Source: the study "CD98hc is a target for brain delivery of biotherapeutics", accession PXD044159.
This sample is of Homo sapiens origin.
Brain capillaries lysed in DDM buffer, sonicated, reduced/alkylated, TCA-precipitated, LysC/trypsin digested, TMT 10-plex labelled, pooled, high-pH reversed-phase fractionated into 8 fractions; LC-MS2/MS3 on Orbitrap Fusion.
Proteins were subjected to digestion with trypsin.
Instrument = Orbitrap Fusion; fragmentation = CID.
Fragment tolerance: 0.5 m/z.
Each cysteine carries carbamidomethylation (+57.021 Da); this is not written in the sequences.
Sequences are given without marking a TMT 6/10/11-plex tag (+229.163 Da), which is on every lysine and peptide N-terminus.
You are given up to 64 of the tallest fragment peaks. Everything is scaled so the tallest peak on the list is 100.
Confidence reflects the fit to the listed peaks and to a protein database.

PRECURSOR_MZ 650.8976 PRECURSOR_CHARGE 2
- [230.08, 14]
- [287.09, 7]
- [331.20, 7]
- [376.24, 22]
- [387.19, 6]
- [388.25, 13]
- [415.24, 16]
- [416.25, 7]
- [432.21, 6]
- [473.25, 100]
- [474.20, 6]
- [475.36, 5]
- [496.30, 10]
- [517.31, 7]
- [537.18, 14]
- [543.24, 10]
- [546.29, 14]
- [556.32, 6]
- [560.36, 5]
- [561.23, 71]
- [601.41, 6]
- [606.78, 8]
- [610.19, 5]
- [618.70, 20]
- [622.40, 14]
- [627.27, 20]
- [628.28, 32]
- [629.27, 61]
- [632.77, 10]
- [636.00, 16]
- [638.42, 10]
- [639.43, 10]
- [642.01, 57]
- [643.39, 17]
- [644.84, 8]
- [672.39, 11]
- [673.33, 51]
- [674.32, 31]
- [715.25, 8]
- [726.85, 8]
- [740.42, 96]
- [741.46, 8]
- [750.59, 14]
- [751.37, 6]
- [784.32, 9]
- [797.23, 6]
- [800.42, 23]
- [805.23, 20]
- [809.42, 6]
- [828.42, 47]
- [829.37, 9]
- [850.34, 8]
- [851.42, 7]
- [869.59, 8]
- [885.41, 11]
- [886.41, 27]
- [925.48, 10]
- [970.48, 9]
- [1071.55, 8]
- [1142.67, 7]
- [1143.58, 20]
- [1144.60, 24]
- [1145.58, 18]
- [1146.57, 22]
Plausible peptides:
1. TTEPGIPK - 0.99
Mods: only the fixed ones | Calculated monoisotopic mass: 1299.7804 Da | Precursor error: +0.2 ppm | Bond coverage: 7 of 7 | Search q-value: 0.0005 | Species: Homo sapiens | Residues whose order the peaks leave open: none
Assignments: y1 376.24, y2 473.25, y4 643.39, y5 740.42, y6 869.59, y7 970.48, b1 331.20, b2 432.21, b3 561.23, b5 715.25, b6 828.42, b7 925.48, b3-H2O 543.24, a6 800.42, precursor-H2O^2+ 642.01, y2 M+1 474.20, y5 M+1 741.46, b6 M+1 829.37